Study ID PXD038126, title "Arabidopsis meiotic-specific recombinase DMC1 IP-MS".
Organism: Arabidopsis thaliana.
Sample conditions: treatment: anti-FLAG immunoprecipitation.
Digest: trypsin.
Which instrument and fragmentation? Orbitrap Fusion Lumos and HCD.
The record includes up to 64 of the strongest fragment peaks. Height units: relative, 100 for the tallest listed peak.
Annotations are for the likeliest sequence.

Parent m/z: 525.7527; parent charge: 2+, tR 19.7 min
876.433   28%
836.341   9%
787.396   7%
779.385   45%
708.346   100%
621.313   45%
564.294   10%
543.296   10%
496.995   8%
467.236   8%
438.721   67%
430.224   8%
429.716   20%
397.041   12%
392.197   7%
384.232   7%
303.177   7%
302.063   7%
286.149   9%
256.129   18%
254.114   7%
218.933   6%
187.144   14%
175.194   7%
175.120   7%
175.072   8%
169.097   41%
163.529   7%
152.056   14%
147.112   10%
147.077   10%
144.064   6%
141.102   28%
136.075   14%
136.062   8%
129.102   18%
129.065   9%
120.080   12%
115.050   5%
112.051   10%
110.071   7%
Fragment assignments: y1 = 175.120, y3 = 303.177, y6 = 564.294, y7 = 621.313, y8 = 708.346, y9 = 779.385, y10 = 876.433, y10²⁺ = 438.721, b2 = 175.072, y3-NH3 = 286.149, y10-H2O²⁺ = 429.716, b3-H2O = 254.114, a2 = 147.077, internal GG = 115.050, internal AG = 129.065, internal PA-CO = 141.102, internal PA = 169.097, internal SPA = 256.129, imm(F) = 120.080
Best hit: SSPASGGGFAGR, probability 0.99
Modified residues: none | Molecular formula: C43H67N15O16 | Precursor mass error: +1.7 ppm | Backbone bonds with an ion: 7 of 11 | Observed mass: 1049.491 Da | Stretches of unproven order: G7-F9, A10-G11